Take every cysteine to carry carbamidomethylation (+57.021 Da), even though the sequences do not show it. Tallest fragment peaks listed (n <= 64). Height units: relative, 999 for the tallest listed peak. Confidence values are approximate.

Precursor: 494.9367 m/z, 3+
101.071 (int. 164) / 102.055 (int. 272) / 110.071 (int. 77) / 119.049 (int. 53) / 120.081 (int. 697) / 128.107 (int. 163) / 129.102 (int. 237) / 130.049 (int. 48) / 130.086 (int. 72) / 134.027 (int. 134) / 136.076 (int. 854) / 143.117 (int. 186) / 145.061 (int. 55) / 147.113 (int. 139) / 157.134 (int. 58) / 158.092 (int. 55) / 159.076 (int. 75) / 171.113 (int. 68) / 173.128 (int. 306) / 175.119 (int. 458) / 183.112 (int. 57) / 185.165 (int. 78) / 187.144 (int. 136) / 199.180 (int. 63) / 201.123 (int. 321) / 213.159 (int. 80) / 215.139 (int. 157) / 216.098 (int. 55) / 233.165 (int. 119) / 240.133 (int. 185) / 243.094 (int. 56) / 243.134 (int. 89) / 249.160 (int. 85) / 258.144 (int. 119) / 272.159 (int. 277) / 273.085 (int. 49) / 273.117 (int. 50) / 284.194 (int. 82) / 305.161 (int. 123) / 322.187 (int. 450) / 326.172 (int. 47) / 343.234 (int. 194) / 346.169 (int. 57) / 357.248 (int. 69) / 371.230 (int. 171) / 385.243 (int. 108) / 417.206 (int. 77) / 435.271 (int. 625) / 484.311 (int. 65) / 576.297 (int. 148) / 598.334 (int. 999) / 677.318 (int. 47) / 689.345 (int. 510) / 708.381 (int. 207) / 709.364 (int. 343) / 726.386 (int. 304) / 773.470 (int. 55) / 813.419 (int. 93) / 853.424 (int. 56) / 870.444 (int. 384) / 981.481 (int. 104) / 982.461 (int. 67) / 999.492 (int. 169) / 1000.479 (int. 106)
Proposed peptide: VTGLIEGSQYLFR [99%]
Modifications: none
Formula: C68H107N17O20
Monoisotopic mass: 1481.7878 Da
Precursor error: +0.3 ppm
Intensity explained: 75%
Bonds covered: 11 of 12
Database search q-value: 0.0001
Taxon: Danio rerio
Residues whose order the peaks leave open: V1-T2
Ion assignments:
598.334: y4
136.076: imm(Y)
120.081: imm(F)
435.271: y3
175.119: y1
322.187: y2
870.444: y7
709.364: y5-NH3
201.123: b2
173.128: a2
726.386: y5
272.159: int TGL
102.055: imm(E)
343.234: a4
143.117: int GL-CO
240.133: b3-H2O
371.230: b4
999.492: y8
101.071: imm(Q)
215.139: int IE-CO
305.161: y2-NH3
258.144: b3
385.243: int TGLI
981.481: y8-H2O
813.419: y6
243.134: int IE
284.194: int GLI
159.076: int TG
171.113: int GL
982.461: y8-NH3
484.311: b5
183.112: b2-H2O
853.424: y7-NH3
145.061: int GS
216.098: int SQ
158.092: y1-NH3
273.117: int GSQ

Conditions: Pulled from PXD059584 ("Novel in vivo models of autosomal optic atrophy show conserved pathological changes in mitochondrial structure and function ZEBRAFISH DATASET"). Sample: Danio rerio. The sample: material: larval heads. The peptides result from digestion with trypsin. The instrument in this experiment was Q Exactive. Fragments with a clear isotope pattern were recalculated as singly charged ions.